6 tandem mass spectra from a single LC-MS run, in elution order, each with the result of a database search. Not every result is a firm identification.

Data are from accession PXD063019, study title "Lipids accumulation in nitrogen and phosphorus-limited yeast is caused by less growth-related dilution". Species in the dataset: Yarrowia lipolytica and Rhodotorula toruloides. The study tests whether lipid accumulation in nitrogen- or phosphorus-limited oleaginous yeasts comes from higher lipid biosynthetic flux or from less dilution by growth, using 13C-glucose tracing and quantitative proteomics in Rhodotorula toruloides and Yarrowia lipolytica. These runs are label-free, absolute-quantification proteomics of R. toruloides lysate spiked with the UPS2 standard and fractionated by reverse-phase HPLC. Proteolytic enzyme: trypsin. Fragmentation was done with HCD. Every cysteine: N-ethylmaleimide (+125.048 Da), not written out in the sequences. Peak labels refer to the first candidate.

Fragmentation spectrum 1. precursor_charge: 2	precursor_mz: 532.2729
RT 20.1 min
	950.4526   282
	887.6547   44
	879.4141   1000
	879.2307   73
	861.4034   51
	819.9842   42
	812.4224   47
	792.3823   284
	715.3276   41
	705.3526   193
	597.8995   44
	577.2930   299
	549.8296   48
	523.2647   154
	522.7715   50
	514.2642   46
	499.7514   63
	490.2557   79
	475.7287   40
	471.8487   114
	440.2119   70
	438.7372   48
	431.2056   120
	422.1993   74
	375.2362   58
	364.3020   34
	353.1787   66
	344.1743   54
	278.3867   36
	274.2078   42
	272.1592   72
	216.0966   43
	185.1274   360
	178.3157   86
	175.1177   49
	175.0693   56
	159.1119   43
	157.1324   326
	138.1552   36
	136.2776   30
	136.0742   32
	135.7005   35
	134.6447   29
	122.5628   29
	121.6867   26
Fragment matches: {"y1 +R": 175.1177, "y3 +SL": 375.2362, "y4 +D": 490.2557, "y5 +S": 577.2930, "y6 +Q": 705.3526, "y6²⁺": 353.1787, "y7 +S": 792.3823, "y8 +S": 879.4141, "y8²⁺": 440.2119, "y9 +A": 950.4526, "y9²⁺": 475.7287, "b2 +LA": 185.1274, "b3 +S": 272.1592, "y6-H2O²⁺": 344.1743, "y8-H2O": 861.4034, "y8-H2O²⁺": 431.2056, "a2": 157.1324, "precursor-H2O²⁺": 523.2647, "internal SS": 175.0693, "internal SQ": 216.0966}
Best match: LASSQSDSLR [firm]
Monoisotopic mass: 1062.5306 Da; Explained intensity: 75%; Cleavages seen: 8 of 9; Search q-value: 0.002; Residues whose order the peaks leave open: S8-L9

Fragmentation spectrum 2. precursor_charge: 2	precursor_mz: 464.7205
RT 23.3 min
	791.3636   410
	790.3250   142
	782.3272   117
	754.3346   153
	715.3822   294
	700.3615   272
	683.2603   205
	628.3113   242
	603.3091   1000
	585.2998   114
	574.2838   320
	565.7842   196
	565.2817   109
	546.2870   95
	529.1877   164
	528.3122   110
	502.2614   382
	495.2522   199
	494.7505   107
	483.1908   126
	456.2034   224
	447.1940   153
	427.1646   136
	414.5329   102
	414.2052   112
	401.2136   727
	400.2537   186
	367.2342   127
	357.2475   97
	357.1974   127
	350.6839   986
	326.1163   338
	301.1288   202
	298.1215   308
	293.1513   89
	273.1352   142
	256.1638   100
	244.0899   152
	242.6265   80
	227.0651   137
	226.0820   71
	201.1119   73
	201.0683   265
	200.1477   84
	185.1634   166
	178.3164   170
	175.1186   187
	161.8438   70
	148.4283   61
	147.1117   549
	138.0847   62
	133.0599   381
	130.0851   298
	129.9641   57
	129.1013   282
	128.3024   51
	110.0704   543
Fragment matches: {"y1 +K": 147.1117, "y4 +PGV": 400.2537, "y5 +C": 628.3113, "y6 +Y": 791.3636, "b2 +HY": 301.1288, "b3 +C": 529.1877, "b5 +PG": 683.2603, "b6 +V": 782.3272, "y1-H2O": 129.1013, "y1-NH3": 130.0851, "a2": 273.1352, "a6": 754.3346, "precursor-NH3²⁺": 456.2034, "imm. H": 110.0704}
Best match: HYCPGVK [fair]

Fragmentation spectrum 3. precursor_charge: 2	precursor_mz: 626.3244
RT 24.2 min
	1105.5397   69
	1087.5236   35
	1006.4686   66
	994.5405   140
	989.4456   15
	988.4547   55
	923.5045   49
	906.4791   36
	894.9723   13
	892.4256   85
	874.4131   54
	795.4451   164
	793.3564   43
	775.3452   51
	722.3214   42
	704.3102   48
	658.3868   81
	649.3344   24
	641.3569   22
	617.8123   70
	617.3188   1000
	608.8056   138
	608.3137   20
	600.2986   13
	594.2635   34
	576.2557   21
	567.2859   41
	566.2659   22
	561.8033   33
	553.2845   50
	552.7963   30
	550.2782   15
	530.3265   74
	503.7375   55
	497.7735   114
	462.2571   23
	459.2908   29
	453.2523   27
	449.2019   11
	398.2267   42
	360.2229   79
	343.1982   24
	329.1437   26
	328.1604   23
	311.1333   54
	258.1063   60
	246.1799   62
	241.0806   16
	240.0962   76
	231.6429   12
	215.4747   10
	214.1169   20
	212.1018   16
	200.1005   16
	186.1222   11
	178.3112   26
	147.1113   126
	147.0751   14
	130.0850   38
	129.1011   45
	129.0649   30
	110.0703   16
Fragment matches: no ion series assigned
Best match: no peptide assigned

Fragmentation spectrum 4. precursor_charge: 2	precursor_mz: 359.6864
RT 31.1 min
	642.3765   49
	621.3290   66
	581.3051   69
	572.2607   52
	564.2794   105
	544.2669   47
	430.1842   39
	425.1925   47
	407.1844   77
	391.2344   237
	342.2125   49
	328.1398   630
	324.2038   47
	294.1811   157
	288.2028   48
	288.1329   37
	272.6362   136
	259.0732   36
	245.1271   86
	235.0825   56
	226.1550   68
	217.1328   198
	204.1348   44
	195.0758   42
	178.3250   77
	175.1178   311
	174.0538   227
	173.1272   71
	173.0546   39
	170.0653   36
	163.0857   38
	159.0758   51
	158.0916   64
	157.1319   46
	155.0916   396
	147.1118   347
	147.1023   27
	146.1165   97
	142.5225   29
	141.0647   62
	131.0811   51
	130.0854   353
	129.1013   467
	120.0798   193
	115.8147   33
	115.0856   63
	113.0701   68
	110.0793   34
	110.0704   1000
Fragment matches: no ion series assigned
Best match: not identified

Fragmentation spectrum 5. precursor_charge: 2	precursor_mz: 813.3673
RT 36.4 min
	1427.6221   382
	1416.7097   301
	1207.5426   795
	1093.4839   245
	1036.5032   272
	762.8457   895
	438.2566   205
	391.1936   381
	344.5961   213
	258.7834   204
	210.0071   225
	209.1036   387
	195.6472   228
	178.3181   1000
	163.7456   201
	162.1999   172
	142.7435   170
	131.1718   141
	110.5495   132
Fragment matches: {"y11": 1093.4839, "y13 +GG": 1207.5426, "y15 +GY": 1427.6221, "y16²⁺ +P": 762.8457}
Best match: TPGYGGGASSAWNASSR [good]
Monoisotopic mass: 1624.7230 Da; Explained intensity: 35%; Cleavages seen: 4 of 16; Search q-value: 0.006; Residues whose order the peaks leave open: G3-Y4, G7-R17

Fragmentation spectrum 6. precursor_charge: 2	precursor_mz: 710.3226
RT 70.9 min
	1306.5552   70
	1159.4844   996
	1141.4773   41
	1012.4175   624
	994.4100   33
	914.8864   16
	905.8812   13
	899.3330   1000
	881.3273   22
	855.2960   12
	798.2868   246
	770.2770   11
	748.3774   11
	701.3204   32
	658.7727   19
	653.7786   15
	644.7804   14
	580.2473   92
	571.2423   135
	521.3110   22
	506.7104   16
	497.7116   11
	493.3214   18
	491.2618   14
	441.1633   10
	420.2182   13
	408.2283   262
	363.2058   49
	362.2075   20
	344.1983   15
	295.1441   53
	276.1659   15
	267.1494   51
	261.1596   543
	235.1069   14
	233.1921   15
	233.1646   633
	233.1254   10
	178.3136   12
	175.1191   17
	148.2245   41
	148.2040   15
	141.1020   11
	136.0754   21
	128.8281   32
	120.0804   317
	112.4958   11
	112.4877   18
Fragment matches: no ion series assigned
Best match: no reliable match